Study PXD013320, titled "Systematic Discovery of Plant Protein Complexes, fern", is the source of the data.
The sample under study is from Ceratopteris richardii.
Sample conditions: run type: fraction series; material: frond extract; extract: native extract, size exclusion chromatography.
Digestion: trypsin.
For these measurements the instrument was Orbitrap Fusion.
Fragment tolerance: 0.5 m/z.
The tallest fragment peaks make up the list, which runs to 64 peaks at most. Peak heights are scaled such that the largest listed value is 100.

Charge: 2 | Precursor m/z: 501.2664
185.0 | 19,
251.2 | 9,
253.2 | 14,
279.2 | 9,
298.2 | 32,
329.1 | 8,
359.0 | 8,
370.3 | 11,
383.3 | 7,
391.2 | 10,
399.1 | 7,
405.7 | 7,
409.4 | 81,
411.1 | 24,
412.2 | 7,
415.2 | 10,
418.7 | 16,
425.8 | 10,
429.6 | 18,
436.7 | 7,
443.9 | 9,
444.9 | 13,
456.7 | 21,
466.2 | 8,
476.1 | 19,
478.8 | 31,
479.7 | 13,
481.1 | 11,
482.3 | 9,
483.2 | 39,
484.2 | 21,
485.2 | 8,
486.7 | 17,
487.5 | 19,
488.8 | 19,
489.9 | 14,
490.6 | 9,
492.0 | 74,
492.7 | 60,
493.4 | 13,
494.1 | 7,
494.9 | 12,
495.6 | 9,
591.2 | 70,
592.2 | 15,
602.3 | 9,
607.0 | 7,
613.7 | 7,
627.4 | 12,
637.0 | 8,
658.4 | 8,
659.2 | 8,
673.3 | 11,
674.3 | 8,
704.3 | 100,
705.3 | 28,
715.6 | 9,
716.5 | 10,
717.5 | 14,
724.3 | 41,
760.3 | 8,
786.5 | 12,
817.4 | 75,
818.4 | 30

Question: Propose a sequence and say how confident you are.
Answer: LAILDDEGR [0.95]

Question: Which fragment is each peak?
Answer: [(185.0, "b_2"), (298.2, "b_3"), (383.3, "a_4"), (409.4, "y_7^2+"), (476.1, "y_4"), (492.0, "precursor-H2O^2+"), (591.2, "y_5"), (592.2, "y_5 M+1"), (704.3, "y_6"), (705.3, "y_6 M+1"), (817.4, "y_7"), (818.4, "y_7 M+1")]

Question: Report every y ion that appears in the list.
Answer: y4, y5, y6 and y7.